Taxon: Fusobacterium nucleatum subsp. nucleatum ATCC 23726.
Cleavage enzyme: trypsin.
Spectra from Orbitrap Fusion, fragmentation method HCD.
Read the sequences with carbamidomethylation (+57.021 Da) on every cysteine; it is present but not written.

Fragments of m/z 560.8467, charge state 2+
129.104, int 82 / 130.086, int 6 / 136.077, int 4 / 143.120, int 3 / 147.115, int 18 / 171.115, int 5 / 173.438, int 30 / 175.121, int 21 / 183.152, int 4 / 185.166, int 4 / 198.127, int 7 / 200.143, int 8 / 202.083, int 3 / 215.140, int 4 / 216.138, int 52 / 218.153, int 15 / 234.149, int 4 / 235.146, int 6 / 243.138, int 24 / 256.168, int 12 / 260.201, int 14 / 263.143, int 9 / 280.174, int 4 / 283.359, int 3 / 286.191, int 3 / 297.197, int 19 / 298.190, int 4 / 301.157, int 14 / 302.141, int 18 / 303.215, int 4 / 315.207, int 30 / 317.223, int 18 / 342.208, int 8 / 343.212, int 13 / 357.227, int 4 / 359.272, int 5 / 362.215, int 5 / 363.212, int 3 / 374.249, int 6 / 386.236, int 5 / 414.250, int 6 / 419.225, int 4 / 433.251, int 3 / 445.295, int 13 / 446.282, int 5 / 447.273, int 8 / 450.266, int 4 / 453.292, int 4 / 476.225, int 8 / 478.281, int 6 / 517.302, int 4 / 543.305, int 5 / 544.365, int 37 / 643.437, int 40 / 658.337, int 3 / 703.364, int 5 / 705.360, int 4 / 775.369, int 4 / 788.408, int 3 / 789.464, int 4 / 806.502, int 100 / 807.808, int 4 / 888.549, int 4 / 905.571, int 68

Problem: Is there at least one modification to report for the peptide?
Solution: No, none to report.

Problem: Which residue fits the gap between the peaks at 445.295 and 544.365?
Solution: Taking the difference yields 99.070, in agreement with valine (V), residue mass 99.068.

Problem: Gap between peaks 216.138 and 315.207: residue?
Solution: Observed 99.069, residue mass 99.068, matched to valine (V).

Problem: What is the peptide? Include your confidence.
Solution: SKVYVVAAKR
Reliability: 0.99
Competing matches: none found

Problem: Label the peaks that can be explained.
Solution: 136.077 is imm(Y), 143.120 is internal VA-CO, 171.115 is internal VA, 175.121 is y1, 198.127 is b2-H2O, 200.143 is internal AK, 216.138 is b2, 235.146 is internal VY-CO, 263.143 is internal VY, 286.191 is y2-NH3, 297.197 is b3-H2O, 303.215 is y2, 315.207 is b3, 357.227 is y3-NH3, 362.215 is internal VYV, 433.251 is internal YVVA, 445.295 is y4, 453.292 is y8++, 544.365 is y5, 643.437 is y6, 806.502 is y7, 888.549 is y8-NH3, 905.571 is y8

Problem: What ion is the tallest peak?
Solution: The ion y7 gives the peak at m/z 806.502; it corresponds to the last 7 residues (YVVAAKR), charge 1+.

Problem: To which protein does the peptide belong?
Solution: Acetyl-CoA C-acetyltransferase (atoB, D5RE94), residues 2 to 11.

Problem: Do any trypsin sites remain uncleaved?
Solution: 2 (after K2 and K9).

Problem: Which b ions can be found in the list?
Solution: b2 and b3.